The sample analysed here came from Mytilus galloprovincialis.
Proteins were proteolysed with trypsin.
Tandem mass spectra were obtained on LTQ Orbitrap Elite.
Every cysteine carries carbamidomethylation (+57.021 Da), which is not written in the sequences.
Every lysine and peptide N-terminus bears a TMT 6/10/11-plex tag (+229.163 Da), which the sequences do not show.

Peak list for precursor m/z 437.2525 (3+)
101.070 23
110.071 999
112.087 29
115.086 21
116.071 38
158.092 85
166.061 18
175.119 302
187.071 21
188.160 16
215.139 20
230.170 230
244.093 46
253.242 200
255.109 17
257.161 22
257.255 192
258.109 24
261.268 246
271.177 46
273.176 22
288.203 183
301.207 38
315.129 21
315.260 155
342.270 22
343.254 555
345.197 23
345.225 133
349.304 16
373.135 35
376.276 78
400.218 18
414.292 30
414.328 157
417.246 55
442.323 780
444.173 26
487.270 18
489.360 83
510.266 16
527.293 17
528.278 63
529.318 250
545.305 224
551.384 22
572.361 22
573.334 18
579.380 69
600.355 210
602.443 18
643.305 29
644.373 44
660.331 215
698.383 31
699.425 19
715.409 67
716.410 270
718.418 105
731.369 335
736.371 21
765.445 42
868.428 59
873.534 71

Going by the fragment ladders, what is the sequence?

Neutral precursor mass: 1308.736 Da, from m/z 437.2525 at charge 3+.

The y ladder begins at 19.018 (water plus a proton) and is read from the C-terminus:
y1 175.119: +156.101 = R
y2 288.203: +113.084 = L/I
y3 417.246: +129.043 = E
y4 545.305: +128.059 = Q
y5 660.331: +115.026 = D
y6 731.369: +71.038 = A
y7 868.428: +137.059 = H
Last y -> MH+ (whole peptide): 441.31 = tentatively L/I + V, after taking off the terminal +229.16, order unknown

The b series is read from the N-terminus and starts from a proton (1.007):
b1 343.254: +342.247 = L/I with the terminal +229.16
b2 442.323: +99.069 = V
b3 579.380: +137.057 = H
b ion 765.445: +186.065 = tentatively W, or A + D, or E + G, order unknown

Sequence matched: LVHADQEIR (theoretical mass 1308.735 Da). These steps cannot tell L from I.

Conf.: 0.99
Fragment ions: Q immonium (101.070); H immonium (110.071); R-NH3 immonium (112.087); y1-NH3 (158.092); y1 (175.119); internal AD (187.071); tag ion (230.170); internal DQ (244.093); internal QE (258.109); y2-NH3 (271.177); y2 (288.203); internal ADQ (315.129); a1 (315.260); b1 (343.254); internal DQE (373.135); y3-NH3 (400.218); a2 (414.328); y3 (417.246); b2 (442.323); internal ADQE (444.173); y4-H2O (527.293); y4-NH3 (528.278); y4 (545.305); a3 (551.384); b3 (579.380); y5-NH3 (643.305); y5 (660.331); y6 (731.369); b5 (765.445); y7 (868.428)